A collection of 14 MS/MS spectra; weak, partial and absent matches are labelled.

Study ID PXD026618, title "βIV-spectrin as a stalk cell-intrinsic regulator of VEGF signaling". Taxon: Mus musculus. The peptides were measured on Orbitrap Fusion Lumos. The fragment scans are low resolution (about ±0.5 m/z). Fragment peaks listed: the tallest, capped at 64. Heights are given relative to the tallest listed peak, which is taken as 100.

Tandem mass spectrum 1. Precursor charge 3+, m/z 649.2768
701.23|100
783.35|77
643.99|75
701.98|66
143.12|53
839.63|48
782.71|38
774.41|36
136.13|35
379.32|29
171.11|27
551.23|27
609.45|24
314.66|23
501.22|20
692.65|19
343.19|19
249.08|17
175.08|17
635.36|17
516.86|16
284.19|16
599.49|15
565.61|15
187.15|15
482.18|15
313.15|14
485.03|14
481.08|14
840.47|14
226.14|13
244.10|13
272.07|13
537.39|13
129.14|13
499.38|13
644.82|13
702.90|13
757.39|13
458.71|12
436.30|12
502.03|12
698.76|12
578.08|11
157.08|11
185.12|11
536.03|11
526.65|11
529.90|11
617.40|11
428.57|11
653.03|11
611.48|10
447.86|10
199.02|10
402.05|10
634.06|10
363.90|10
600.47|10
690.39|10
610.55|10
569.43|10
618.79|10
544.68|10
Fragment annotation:
175.08 → y1
343.19 → y3
499.38 → y4
757.39 → y6
501.22 → y8(2+)
609.45 → y10(2+)
171.11 → b2
284.19 → b3
157.08 → y1-H2O
839.63 → y14-H3PO4(2+)
143.12 → a2
701.23 → y12-H3PO4(2+) or a6
136.13 → imm Y
Sequences that fit:
1. GLLYDS[Phospho]SEEDEERPAR [65%]
2. GLLYDSS[Phospho]EEDEERPAR [35%]
These differ only in where the modification sits.

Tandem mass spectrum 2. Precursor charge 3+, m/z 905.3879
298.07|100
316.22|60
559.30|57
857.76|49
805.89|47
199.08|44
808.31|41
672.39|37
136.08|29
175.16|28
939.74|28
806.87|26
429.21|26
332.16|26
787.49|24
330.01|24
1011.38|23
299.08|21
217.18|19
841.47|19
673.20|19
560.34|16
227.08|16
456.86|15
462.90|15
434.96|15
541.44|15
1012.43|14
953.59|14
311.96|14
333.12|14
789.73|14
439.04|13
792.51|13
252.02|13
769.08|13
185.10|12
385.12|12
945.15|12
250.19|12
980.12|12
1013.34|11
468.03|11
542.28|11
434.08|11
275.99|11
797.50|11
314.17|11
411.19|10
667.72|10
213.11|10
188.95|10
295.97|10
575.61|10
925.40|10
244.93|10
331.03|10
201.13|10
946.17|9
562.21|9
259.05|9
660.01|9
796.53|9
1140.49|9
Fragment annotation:
175.16 → y1
275.99 → y2
559.30 → y5
672.39 → y6
787.49 → y7
1011.38 → y9
1140.49 → y10
217.18 → b2
316.22 → b3
429.21 → b4
808.31 → b7
199.08 → b2-H2O
298.07 → b3-H2O
411.19 → b4-H2O
560.34 → y5 isotope
673.20 → y6 isotope
1012.43 → y9 isotope
Sequences that fit:
1. DTVIIVS[Phospho]EPS[Phospho]EDEESHDLPSVTR [80%]
2. DTVIIVSEPS[Phospho]EDEES[Phospho]HDLPSVTR [10%]
3. DTVIIVS[Phospho]EPSEDEES[Phospho]HDLPSVTR [5%]
These differ only in where the modification sits.

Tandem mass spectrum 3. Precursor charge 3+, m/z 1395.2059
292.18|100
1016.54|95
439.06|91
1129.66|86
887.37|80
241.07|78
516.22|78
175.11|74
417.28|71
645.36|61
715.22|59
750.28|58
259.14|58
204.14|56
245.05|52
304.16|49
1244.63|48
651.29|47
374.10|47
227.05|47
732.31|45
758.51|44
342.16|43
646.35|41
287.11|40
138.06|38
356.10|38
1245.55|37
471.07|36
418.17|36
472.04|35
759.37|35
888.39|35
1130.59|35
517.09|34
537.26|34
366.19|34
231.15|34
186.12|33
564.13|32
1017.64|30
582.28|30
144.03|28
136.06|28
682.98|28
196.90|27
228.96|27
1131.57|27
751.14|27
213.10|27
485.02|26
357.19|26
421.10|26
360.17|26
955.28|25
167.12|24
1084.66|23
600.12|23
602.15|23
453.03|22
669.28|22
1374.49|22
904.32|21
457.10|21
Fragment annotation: none made
Sequences that fit: no peptide assigned

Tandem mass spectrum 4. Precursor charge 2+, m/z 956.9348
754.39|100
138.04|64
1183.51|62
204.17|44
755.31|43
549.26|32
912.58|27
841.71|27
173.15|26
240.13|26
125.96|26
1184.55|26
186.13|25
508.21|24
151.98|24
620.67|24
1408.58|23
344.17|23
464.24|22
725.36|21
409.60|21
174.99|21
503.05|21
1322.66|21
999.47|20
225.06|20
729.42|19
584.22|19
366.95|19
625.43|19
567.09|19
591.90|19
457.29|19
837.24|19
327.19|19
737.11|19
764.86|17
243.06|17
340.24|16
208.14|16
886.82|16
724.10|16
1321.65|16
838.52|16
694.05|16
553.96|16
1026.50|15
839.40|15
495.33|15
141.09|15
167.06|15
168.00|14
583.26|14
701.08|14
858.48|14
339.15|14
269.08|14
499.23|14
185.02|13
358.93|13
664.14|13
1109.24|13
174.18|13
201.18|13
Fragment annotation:
174.99 → y1
358.93 → y3
503.05 → y5
754.39 → y8
912.58 → y10
999.47 → y11
1183.51 → y13
201.18 → b2
729.42 → b8-H3PO4
173.15 → a2
583.26 → y6-NH3 or y13-H2O(2+)
755.31 → y8 isotope
1184.55 → y13 isotope
Sequences that fit:
1. SLSTSSS[Phospho]PSSGTPGPSGLAR [25%]
2. SLSTS[Phospho]SSPSSGTPGPSGLAR [20%]
3. SLS[Phospho]TSSSPSSGTPGPSGLAR [15%]
4. SLST[Phospho]SSSPSSGTPGPSGLAR [15%]
These differ only in where the modification sits.

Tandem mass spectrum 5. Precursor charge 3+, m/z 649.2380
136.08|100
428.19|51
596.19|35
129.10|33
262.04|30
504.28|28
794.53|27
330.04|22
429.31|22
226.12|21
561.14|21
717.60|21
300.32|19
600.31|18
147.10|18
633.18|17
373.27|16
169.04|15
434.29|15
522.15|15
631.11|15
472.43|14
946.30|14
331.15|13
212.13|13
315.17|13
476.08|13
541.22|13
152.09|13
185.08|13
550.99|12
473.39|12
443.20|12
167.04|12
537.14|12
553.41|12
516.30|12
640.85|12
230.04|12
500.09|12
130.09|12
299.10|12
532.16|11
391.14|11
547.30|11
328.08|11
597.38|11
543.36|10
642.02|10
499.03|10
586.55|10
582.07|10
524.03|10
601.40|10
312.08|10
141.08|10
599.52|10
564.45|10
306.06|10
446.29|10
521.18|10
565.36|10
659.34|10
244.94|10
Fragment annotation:
147.10 → y1
262.04 → y2
391.14 → y3
504.28 → y4
633.18 → y5
230.04 → b2
659.34 → b5
330.04 → b5(2+)
129.10 → y1-H2O
212.13 → b2-H2O
299.10 → b3-H3PO4
446.29 → b4-H3PO4
561.14 → b5-H3PO4
Sequences that fit:
1. KTS[Phospho]FDENDS[Phospho]EELEDK [85%]
2. KT[Phospho]SFDENDS[Phospho]EELEDK [15%]
These differ only in where the modification sits.
Modifications: phosphorylation on S3 and phosphorylation on S9
Calculated monoisotopic mass: 1944.6915 Da
Precursor mass error: +0.3 ppm

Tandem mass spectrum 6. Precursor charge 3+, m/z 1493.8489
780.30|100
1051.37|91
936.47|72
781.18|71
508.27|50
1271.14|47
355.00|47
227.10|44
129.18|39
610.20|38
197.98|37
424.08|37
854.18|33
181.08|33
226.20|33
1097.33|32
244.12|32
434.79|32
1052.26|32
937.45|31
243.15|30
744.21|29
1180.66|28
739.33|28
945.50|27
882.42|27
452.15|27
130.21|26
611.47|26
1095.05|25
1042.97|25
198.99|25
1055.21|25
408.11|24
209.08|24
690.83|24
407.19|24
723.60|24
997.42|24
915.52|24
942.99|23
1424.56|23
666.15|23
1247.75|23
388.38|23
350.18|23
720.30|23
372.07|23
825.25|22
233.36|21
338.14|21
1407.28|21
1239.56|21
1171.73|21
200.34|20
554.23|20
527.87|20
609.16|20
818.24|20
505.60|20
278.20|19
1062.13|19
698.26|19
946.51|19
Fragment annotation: none made
Sequences that fit: no reliable match

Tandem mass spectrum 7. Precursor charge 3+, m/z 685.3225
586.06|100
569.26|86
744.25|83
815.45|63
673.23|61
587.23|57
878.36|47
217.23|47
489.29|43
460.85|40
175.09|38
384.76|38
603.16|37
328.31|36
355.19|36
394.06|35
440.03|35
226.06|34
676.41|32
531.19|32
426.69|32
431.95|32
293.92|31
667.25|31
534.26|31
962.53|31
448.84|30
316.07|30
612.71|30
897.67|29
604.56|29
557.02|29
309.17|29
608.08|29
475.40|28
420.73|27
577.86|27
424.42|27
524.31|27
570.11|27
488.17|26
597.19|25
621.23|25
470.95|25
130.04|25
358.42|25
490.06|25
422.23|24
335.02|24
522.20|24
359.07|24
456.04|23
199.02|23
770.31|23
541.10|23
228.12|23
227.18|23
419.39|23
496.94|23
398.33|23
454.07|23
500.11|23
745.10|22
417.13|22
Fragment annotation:
175.09 → y1
489.29 → y5
586.06 → y6
673.23 → y7
744.25 → y8
815.45 → y9
962.53 → y10
621.23 → y12(2+)
440.03 → b4
422.23 → b4-H2O
448.84 → b8-H3PO4(2+)
226.06 → a2
745.10 → y8 isotope
Sequences that fit:
1. RPVSFPET[Phospho]PFAASPAGADR isolated at M+1 [95%]
Modifications: phosphorylation on T8
Calculated monoisotopic mass: 2051.9466 Da

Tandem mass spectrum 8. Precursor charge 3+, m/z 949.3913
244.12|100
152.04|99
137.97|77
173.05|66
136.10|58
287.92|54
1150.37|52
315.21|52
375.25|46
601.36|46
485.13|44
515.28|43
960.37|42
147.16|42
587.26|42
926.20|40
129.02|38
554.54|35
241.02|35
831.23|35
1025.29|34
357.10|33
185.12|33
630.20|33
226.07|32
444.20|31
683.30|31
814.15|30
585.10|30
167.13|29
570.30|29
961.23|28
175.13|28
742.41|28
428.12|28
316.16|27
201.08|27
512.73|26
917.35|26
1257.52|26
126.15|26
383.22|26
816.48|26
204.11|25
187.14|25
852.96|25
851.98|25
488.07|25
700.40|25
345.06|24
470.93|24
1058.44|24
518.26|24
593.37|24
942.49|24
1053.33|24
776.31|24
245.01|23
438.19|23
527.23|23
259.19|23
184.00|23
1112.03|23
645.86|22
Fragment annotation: none made
Sequences that fit: unknown

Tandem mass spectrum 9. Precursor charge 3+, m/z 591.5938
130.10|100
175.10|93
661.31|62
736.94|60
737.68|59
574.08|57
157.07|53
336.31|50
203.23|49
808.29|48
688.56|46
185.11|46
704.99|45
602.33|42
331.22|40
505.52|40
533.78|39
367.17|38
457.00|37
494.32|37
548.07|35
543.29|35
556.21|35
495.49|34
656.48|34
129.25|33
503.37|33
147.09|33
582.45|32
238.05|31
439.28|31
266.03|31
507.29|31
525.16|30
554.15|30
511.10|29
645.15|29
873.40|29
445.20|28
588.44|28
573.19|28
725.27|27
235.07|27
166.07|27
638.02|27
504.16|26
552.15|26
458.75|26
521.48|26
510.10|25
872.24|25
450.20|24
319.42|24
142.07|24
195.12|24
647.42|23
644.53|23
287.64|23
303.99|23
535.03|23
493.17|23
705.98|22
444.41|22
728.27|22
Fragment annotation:
175.10 → y1
725.27 → y7
872.24 → y8
505.52 → y9(2+)
554.15 → y10(2+)
737.68 → y13(2+)
203.23 → b2
525.16 → b9(2+)
647.42 → b12(2+)
157.07 → y1-H2O
588.44 → y11-H3PO4(2+)
Sequences that fit:
1. TTPSLS[Phospho]PHFSSATM[Oxidation]GR [95%]
Modifications: phosphorylation on S6 and oxidation on M14
Calculated monoisotopic mass: 1771.7601 Da
Precursor mass error: -0.3 ppm

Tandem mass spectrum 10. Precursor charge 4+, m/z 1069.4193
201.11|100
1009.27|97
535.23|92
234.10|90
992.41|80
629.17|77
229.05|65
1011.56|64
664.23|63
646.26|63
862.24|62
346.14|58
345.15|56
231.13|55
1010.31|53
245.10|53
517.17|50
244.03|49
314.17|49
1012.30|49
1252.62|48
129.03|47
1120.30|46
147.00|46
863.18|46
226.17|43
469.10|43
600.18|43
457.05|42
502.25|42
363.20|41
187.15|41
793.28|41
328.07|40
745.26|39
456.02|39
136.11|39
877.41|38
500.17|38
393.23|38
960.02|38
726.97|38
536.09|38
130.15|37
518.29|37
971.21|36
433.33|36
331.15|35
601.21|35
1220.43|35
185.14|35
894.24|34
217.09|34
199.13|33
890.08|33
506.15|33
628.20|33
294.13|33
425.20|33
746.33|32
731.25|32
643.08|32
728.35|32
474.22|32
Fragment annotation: none made
Sequences that fit: unassigned

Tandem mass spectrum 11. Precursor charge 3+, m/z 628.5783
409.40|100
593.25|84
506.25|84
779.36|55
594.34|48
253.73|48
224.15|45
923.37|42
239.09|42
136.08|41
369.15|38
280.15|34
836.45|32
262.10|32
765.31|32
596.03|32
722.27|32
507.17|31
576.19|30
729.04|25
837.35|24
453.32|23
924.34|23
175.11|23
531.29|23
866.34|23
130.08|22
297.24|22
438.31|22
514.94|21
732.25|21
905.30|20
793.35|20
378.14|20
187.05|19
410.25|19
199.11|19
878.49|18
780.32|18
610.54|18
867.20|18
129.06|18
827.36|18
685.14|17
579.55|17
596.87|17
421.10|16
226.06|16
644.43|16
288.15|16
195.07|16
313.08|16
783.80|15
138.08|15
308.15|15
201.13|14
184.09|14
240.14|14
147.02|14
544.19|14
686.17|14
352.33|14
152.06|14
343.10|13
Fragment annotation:
175.11 → y1
262.10 → y2
409.40 → y3
506.25 → y4
253.73 → y4(2+)
593.25 → y5
297.24 → y5(2+)
722.27 → y6
779.36 → y7
866.34 → y8
923.37 → y9
239.09 → b2
308.15 → b3-H3PO4
576.19 → b5-H2O
544.19 → b10-H2O(2+)
378.14 → a3
596.03 → p-H3PO4(3+)
410.25 → y3 isotope
780.32 → y7 isotope
924.34 → y9 isotope
Sequences that fit:
1. THS[Phospho]TSSS[Phospho]IGSGESPFSR [25%]
2. THS[Phospho]TSS[Phospho]SIGSGESPFSR [20%]
3. THS[Phospho]TS[Phospho]SSIGSGESPFSR [15%]
4. THS[Phospho]T[Phospho]SSSIGSGESPFSR [10%]
These differ only in where the modification sits.

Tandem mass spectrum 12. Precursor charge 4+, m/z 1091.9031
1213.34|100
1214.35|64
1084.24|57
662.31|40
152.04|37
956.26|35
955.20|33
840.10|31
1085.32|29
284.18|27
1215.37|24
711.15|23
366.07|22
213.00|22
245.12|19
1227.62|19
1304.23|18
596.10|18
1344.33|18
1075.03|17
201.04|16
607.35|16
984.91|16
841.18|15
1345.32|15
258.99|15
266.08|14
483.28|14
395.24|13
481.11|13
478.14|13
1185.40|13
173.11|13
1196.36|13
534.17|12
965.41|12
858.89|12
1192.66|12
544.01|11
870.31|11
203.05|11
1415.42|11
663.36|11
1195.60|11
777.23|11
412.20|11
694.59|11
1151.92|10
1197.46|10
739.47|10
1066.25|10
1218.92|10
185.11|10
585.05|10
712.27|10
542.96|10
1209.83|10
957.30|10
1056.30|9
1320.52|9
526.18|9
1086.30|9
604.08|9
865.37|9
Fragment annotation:
284.18 → y2
412.20 → y3
662.31 → y5
777.23 → y6
965.41 → y8
483.28 → y8(2+)
1227.62 → y22(2+)
366.07 → b3
481.11 → b4
596.10 → b5
711.15 → b6
840.10 → b7
955.20 → b8
478.14 → b8(2+)
1084.24 → b9
1213.34 → b10
607.35 → b10(2+)
1344.33 → b11
1415.42 → b12
956.26 → b16(2+)
984.91 → b17(2+)
266.08 → y2-H2O
1066.25 → b9-H2O
201.04 → a2
1056.30 → a9
1320.52 → y12-H3PO4 or y24(2+)
663.36 → y5 isotope
712.27 → b6 isotope
841.18 → b7 isotope
1085.32 → b9 isotope
1214.35 → b10 isotope
1345.32 → b11 isotope
Sequences that fit:
1. DLHDDDEDEEMAET[Phospho]ADGDSMNVEESSQGS[Phospho]TTSDHLQHK [10%]
2. DLHDDDEDEEMAETADGDS[Phospho]MNVEESSQGS[Phospho]TTSDHLQHK [10%]
3. DLHDDDEDEEMAET[Phospho]ADGDSMNVEESS[Phospho]QGSTTSDHLQHK [5%]
4. DLHDDDEDEEMAET[Phospho]ADGDSMNVEESSQGST[Phospho]TSDHLQHK [5%]
These differ only in where the modification sits.

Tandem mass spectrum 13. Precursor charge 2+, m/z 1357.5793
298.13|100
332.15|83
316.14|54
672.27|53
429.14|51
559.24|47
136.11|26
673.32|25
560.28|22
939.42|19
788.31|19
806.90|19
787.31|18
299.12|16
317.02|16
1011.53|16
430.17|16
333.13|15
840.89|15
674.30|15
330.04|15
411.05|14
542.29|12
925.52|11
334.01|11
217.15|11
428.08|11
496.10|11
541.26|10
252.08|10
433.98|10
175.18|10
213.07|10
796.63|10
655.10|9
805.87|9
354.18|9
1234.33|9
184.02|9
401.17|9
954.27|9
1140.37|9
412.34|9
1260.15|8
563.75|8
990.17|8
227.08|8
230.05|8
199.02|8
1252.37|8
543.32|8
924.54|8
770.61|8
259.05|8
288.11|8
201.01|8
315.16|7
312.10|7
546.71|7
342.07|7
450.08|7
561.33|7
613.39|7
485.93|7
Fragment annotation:
175.18 → y1
559.24 → y5
672.27 → y6
787.31 → y7
924.54 → y8
1011.53 → y9
1140.37 → y10
217.15 → b2
316.14 → b3
429.14 → b4
542.29 → b5
259.05 → y2-NH3
541.26 → y5-H2O
1252.37 → y11-NH3
199.02 → b2-H2O
298.13 → b3-H2O
411.05 → b4-H2O
288.11 → a3
401.17 → a4
613.39 → a6
430.17 → b4 isotope
560.28 → y5 isotope
673.32 → y6 isotope
Sequences that fit:
1. DTVIIVS[Phospho]EPS[Phospho]EDEESHDLPSVTR [95%]
Modifications: phosphorylation on S7 and phosphorylation on S10
Calculated monoisotopic mass: 2713.1409 Da
Precursor mass error: +1.2 ppm

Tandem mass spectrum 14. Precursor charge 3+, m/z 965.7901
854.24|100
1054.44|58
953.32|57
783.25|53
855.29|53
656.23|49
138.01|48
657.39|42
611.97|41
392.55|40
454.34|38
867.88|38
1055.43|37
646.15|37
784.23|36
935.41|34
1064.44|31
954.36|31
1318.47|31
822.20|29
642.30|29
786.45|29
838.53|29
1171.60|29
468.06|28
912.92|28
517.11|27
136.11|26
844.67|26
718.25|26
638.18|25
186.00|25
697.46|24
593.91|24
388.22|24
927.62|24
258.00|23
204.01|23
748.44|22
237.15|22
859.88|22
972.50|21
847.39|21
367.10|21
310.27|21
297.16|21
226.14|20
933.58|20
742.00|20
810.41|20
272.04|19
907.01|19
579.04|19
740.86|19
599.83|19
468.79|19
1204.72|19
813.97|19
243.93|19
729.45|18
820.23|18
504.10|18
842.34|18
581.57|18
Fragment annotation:
388.22 → y3
517.11 → y4
646.15 → y5
783.25 → y6
392.55 → y6(2+)
854.24 → y7
953.32 → y8
1054.44 → y9
1318.47 → y11
867.88 → y15(2+)
367.10 → b3
581.57 → b10(2+)
638.18 → b6-H3PO4
935.41 → b9-H3PO4
1064.44 → b10-H3PO4
611.97 → b12-H3PO4(2+)
972.50 → b18-H3PO4(2+)
468.06 → b4 or b9-H3PO4(2+)
718.25 → b6-H2O or b20-H3PO4(3+)
855.29 → y7 isotope
954.36 → y8 isotope
1055.43 → y9 isotope
Sequences that fit:
1. RPLTTS[Phospho]PSLEGTQETYTVAHEENVR [45%]
2. RPLTTSPS[Phospho]LEGTQETYTVAHEENVR [35%]
3. RPLTT[Phospho]SPSLEGTQETYTVAHEENVR [10%]
4. RPLT[Phospho]TSPSLEGTQETYTVAHEENVR [5%]
These differ only in where the modification sits.